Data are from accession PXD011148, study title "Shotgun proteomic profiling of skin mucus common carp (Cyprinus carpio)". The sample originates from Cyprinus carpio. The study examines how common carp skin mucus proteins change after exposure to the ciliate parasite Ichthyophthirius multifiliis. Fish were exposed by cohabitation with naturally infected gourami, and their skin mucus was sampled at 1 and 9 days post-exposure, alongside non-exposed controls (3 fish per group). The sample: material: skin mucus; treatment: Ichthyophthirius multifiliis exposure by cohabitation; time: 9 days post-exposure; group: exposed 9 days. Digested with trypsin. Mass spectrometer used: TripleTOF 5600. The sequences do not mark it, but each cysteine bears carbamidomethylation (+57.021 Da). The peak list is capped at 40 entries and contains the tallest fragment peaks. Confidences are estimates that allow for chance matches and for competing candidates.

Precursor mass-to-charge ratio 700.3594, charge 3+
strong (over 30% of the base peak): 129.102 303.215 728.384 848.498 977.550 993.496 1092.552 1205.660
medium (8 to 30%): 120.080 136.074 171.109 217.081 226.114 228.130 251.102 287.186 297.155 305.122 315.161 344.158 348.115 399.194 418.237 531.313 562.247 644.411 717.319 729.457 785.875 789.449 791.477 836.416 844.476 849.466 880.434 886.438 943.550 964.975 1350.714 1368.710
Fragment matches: F immonium 120.080, Y immonium 136.074, b2 171.109, int(TD) 217.081, b3 228.130, int(SY) 251.102, b4-H2O 297.155, y2 303.215, b4 315.161, y3 418.237, y5 644.411, y12 2+ 728.384, y6 791.477, y14 2+ 836.416, y7 848.498, y17 2+ 964.975, y8 977.550, y18 2+ 993.496, y9 1092.552, y10 1205.660, y11-H2O 1350.714, y11 1368.710
Proposed sequence: LGGSLTDSYLDEGFLLDKR, 99%
Elemental formula: C93H147N23O32 | Bond coverage: 15 of 18 | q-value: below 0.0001 | Neutral mass: 2098.056 Da | Residues the ladder does not order: T6-D7, K18-R19